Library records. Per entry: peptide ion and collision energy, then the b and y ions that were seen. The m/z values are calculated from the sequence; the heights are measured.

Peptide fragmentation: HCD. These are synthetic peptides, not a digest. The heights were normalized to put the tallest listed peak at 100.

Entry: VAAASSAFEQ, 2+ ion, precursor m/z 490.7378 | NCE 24
(147.076,100) <y1>
(171.113,19) <b2>
(242.150,11) <b3>
(276.119,21) <y2>
(313.187,6) <b4>
(400.219,5) <b5>
(423.187,12) <y3>
(487.251,5) <b6>
(494.225,4) <y4>
(558.288,16) <b7>
(581.257,5) <y5>
(668.289,5) <y6>
(705.357,12) <b8>
(739.326,2) <y7>
(810.363,7) <y8>
(834.399,11) <b9>
(881.400,3) <y9>

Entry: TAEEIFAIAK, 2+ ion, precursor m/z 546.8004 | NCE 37
(147.113,27) <y1>
(173.092,100) <b2>
(218.150,46) <y2>
(302.135,13) <b3>
(331.234,29) <y3>
(402.271,36) <y4>
(431.177,8) <b4>
(549.340,54) <y5>
(662.424,27) <y6>
(791.466,26) <y7>
(920.509,32) <y8>
(991.546,7) <y9>

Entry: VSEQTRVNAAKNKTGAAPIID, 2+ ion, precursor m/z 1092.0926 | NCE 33
(247.129,16) <y2>
(457.266,61) <y4>
(528.303,11) <y5>
(701.358,12) <b6>
(764.416,7) <b14++>
(828.445,31) <b16++>
(863.963,100) <b17++>
(912.490,28) <b18++>
(914.469,10) <b8>
(969.032,76) <b19++>
(1025.574,74) <b20++>
(1056.543,25) <b10>
(1184.638,27) <b11>
(1298.681,14) <b12>
(1426.776,18) <b13>
(1726.919,22) <b17>